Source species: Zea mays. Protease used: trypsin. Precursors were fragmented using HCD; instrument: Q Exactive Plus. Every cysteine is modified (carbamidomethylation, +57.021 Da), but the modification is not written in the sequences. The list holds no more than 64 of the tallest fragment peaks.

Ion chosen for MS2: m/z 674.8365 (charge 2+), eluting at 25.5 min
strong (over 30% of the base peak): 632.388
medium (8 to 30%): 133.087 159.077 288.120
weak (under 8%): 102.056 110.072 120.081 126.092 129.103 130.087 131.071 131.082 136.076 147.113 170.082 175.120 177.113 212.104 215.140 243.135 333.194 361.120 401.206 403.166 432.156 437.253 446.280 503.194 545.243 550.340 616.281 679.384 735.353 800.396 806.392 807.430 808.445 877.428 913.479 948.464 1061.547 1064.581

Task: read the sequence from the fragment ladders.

The precursor ion (m/z 674.8365, charge 2+) has a neutral mass of 1347.658 Da.

The y series goes from the C-terminus, and its starting value is water plus a proton (19.018):
y1 147.113: +128.095 = K
y2 333.194: +186.081 = W
y3 446.280: +113.086 = L/I
y5 735.353: +289.073 = possibly C(+57.02) + E (order not shown)
y6 806.392: +71.039 = A
y7 877.428: +71.036 = A
y8 948.464: +71.036 = A
y9 1061.547: +113.083 = L/I
From the last y ion to the intact peptide (MH+): 287.12 = possibly T + W (order not shown)

b series (read from the N-terminus; start 1.007, a proton):
b2 159.077: +158.070 = possibly A + S, or G + T (order not shown)
b3 288.120: +129.043 = E
b4 401.206: +113.086 = L/I

These steps get as far as (158.070 Da)ELAAA(289.073 Da)LWK, leaving the gaps open. I and L are not distinguished.

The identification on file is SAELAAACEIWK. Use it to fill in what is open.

SA accounts for the 158.070 gap (calc. 158.069).
C[Carbamidomethyl]E accounts for the 289.073 gap (calc. 289.073).
The peptide's calculated mass is 1347.649 Da.

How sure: 99%
Peak annotations: 147.113 (y1); 333.194 (y2); 446.280 (y3); 735.353 (y5); 806.392 (y6); 877.428 (y7); 948.464 (y8); 1061.547 (y9); 159.077 (b2); 288.120 (b3); 401.206 (b4); 129.103 (y1-18); 130.087 (y1-17); 131.082 (a2); 361.120 (int(ACE)); 403.166 (int(CEI)); 432.156 (int(AACE)); 102.056 (immonium E)